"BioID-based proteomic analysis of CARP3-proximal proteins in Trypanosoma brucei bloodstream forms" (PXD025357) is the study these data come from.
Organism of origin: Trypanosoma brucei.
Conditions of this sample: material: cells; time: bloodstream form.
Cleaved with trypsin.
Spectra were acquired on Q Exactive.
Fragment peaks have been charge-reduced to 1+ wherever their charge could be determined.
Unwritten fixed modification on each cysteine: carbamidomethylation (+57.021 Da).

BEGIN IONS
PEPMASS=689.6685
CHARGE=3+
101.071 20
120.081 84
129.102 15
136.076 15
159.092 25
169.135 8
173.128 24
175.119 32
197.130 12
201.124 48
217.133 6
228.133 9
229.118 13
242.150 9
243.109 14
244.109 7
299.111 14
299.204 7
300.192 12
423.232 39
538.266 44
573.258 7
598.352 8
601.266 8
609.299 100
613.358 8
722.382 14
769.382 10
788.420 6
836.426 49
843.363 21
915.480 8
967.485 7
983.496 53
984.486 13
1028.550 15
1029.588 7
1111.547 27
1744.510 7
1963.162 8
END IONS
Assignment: LDEGWNQIQFNLADFTR, 99%
Calculated monoisotopic mass: 2065.9858 Da | Explained intensity: 74% | Bonds covered: 11 of 16 | Observed mass: 2065.984 Da | Order not shown by the fragments: L1-D2, E3-W5, N6-Q7, F15-T16
Peak identities:
609.299	y5
120.081	imm. F
983.496	y8
836.426	y7
201.124	a2
538.266	y4
423.232	y3
175.119	y1
1111.547	y9
159.092	imm. W
843.363	b7
101.071	imm. Q
722.382	y6
243.109	int. NQ
229.118	b2
242.150	int. QI
228.133	int. NL
601.266	b5
244.109	int. GW